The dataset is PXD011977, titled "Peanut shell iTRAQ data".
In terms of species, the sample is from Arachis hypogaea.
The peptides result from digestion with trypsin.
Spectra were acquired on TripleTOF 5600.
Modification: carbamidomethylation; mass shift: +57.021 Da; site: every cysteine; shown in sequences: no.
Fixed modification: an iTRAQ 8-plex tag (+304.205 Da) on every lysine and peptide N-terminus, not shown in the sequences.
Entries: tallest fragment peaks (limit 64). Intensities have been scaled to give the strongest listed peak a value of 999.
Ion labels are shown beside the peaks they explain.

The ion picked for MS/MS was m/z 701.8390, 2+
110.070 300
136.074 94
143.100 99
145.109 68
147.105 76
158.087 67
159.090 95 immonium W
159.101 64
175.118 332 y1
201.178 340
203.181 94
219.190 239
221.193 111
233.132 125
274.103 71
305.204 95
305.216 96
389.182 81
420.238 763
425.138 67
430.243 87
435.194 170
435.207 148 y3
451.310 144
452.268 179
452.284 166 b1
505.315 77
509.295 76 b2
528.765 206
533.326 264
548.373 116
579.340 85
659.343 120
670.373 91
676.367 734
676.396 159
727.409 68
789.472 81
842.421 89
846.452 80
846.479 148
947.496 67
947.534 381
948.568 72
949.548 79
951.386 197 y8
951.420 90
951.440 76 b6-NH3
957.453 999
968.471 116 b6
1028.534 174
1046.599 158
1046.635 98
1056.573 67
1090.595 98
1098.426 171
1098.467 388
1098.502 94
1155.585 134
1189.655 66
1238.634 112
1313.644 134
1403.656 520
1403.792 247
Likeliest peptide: FGWSAN[Deamidated]MER
Certainty: long shot, 35%
Neutral mass: 1401.663 Da